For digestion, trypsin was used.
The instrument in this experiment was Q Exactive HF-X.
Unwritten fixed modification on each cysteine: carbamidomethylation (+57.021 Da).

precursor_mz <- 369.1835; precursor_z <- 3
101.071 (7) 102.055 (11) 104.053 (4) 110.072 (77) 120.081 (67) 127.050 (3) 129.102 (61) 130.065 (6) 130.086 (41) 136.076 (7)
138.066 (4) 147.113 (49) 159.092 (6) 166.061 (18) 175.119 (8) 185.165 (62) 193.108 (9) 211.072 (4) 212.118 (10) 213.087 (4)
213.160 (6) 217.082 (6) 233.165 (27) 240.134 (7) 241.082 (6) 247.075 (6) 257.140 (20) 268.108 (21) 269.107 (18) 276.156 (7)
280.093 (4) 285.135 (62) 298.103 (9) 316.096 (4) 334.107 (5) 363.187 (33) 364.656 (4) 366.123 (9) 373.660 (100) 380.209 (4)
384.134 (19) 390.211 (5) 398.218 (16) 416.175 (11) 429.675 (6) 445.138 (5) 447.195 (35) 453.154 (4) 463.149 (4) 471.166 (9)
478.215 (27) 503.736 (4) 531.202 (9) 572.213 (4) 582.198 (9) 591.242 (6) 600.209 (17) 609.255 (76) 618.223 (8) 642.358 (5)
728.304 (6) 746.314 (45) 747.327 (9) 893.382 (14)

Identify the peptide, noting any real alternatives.
VIFHMDSEK (prob. 99%)

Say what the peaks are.
102.055 Imm-E; 104.053 Imm-M; 110.072 Imm-H; 120.081 Imm-F; 129.102 y1-H2O; 130.086 y1-NH3; 147.113 y1; 185.165 a2; 213.160 b2; 217.082 internal SE; 247.075 internal MD; 257.140 internal FH-CO; 269.107 internal HM; 276.156 y2; 285.135 internal FH; 316.096 internal MDS-H2O; 334.107 internal MDS; 363.187 y3; 364.656 y6-H2O++; 373.660 y6++; 384.134 internal HMD; 398.218 internal IFH; 416.175 internal FHM; 447.195 y7++; 463.149 internal MDSE; 471.166 internal HMDS; 478.215 y4; 503.736 y8++; 531.202 internal FHMD; 591.242 y5-H2O; 609.255 y5; 728.304 y6-H2O; 746.314 y6; 893.382 y7

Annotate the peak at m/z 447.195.
m/z 447.195 is y7++: the last 7 residues (FHMDSEK), charge 2+.

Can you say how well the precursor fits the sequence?
Computed m/z 369.1831, giving +1.2 ppm error.